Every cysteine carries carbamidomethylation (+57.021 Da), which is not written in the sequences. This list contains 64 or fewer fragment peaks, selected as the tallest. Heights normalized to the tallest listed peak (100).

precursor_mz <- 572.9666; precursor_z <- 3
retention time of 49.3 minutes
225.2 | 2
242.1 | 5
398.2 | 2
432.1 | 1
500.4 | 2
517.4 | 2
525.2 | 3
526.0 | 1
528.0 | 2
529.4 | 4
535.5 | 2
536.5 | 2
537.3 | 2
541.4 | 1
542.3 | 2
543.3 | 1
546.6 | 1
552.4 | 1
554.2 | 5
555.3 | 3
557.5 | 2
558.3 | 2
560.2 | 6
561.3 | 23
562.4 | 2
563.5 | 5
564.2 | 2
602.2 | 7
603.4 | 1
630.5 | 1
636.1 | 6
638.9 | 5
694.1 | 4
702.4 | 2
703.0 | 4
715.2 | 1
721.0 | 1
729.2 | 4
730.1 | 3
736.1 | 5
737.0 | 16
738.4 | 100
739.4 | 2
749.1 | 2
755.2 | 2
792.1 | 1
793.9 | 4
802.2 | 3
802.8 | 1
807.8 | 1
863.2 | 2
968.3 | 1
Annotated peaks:
* 636.1 = y5
* 517.4 = y9²⁺
* 638.9 = y11²⁺ +QD
* 703.0 = y12²⁺ +Q
* 738.4 = y13²⁺ +A
* 242.1 = b2 +LQ
* 225.2 = b2-NH3
What it could be:
  LQAQQDAVNIVCHSK[Label:13C(6)]: confident, 99%
Modifications: a heavy SILAC label on K15
Elemental formula: C65[13C]6H119N23O24S
Precursor mass error: +3.5 ppm
Bonds covered: 5 of 14
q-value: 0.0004
Protein's organism: Mus musculus

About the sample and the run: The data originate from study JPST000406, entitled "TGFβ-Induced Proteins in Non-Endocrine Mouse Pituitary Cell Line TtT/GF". The sample is from Mus musculus. Sample details: strain: TtT/GF; material: cultured cells; silac mix: vehicle (light) and SB431542 TGFβ receptor I inhibitor (heavy); fraction: fraction 15. The proteins had been digested by trypsin. What were the spectra measured on? LTQ Orbitrap. The fragment scans are low resolution (about ±0.5 m/z).